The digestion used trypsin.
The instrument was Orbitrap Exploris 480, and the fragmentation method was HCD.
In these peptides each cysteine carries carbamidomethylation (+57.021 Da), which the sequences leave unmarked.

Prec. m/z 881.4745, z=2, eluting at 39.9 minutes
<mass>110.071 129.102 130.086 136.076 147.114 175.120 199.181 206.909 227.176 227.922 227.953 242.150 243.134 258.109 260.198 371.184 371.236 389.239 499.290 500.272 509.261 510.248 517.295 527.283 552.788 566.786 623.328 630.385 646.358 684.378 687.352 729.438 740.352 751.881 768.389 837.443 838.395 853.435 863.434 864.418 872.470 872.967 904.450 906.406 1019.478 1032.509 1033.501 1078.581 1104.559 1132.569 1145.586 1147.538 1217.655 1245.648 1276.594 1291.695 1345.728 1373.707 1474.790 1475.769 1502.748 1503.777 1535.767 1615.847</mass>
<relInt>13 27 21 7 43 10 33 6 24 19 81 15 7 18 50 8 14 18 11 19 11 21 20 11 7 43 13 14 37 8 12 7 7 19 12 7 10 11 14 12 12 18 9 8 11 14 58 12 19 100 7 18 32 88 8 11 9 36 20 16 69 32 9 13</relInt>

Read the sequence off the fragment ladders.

The precursor's neutral mass is 1760.934 Da, given m/z 881.4745 and charge 2+.

The y ladder begins at 19.018 (water plus a proton) and is read from the C-terminus:
y1 147.114: +128.096 = K
y2 260.198: +113.084 = L/I
y3 389.239: +129.041 = E
y4 517.295: +128.056 = Q
y5 630.385: +113.090 = L/I
y6 729.438: +99.053 = V
y? 1078.581: +349.143 = a mass that would fit W + Y
y? 1291.695: +213.114 = a mass that would fit G + R, or N + V
y? 1535.767: +244.072 = a mass that would fit D + E, or M(+15.99) + P
From: last y ion; to: whole peptide (MH+); difference: 226.17 = tentatively L/I + L/I

From the N-terminus, the b series, with one proton (1.007) as its origin:
b2 227.176: +226.169 = tentatively L/I + L/I
b? 684.378: +457.202 = unidentified residues
b? 904.450: +220.072 = a mass that would fit G + Y
b? 1033.501: +129.051 = E
b? 1132.569: +99.068 = V
b? 1245.648: +113.079 = L/I
b? 1373.707: +128.059 = Q
b? 1502.748: +129.041 = E
b? 1615.847: +113.099 = L/I
End of the b ladder to MH+ - H2O: 128.08 = K

The steps fix <gap 226.169><gap 244.072><gap 213.114><gap 220.072>EVLQELK, where a mass stands for residues that they leave open. Read L as L or I.

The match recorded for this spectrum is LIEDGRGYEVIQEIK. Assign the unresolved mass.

- LI: calculated 226.168, observed 226.169
- ED: calculated 244.070, observed 244.072
- GR: calculated 213.123, observed 213.114
- GY: calculated 220.085, observed 220.072
Its calculated mass is 1760.931 Da, and the precursor gives 1760.934.

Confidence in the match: firm
Annotated peaks:
ion	m/z
y(1)	147.114
y(2)	260.198
y(3)	389.239
y(4)	517.295
y(5)	630.385
y(6)	729.438
y(9)	1078.581
y(11)	1291.695
y(11)++	646.358
y(13)	1535.767
y(13)++	768.389
b(2)	227.176
b(6)	684.378
b(8)	904.450
b(9)	1033.501
b(10)	1132.569
b(10)++	566.786
b(11)	1245.648
b(11)++	623.328
b(12)	1373.707
b(12)++	687.352
b(13)	1502.748
b(13)++	751.881
b(14)	1615.847
y(1)-H2O	129.102
y(1)-NH3	130.086
y(3)-H2O	371.236
y(4)-H2O	499.290
y(4)-NH3	500.272
y(10)-NH3	1217.655
b(5)-H2O	510.248
a(2)	199.181
precursor-H2O++	872.470
precursor-NH3++	872.967
internal IQ	242.150
internal IE	243.134
internal QE	258.109
Imm-Y	136.076